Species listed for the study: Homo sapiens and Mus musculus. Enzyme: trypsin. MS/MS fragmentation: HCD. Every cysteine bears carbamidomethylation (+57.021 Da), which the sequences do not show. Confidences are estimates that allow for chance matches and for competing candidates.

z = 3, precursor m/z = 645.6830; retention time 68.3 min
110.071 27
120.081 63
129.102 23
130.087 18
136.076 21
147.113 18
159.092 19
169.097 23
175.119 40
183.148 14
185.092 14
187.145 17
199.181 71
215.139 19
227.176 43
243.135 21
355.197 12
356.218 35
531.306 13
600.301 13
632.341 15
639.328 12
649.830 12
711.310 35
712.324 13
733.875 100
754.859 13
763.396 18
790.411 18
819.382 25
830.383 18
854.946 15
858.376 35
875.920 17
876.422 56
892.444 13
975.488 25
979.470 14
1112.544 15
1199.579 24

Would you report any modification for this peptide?
Modifications to report: none.

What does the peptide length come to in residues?
The peptide is 17 residues long.

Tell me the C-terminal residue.
Arginine, written R.

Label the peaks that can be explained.
y_13^2+	733.875
a_2	199.181
y_7	876.422
b_2	227.176
y_1	175.119
b_3	356.218
imm(H)	110.071
y_8	975.488
y_10	1199.579
PA internal	169.097
LE internal	243.135
LE-CO internal	215.139
y_14^2+	790.411
y_15^2+	854.946
y_9	1112.544
y_10^2+	600.301
y_11^2+	649.830
PAVS internal	355.197

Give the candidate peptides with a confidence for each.
LLEIPAVSHVCADLLER
Estimated confidence: 99%
Other candidates: -
Further peaks fit a co-eluting peptide: YRDFEFPSEMTGIWR/3 at m/z 645.30, with y_4 531.306, b_5 711.310, y_6 763.396, b_6 858.376, y_8 979.470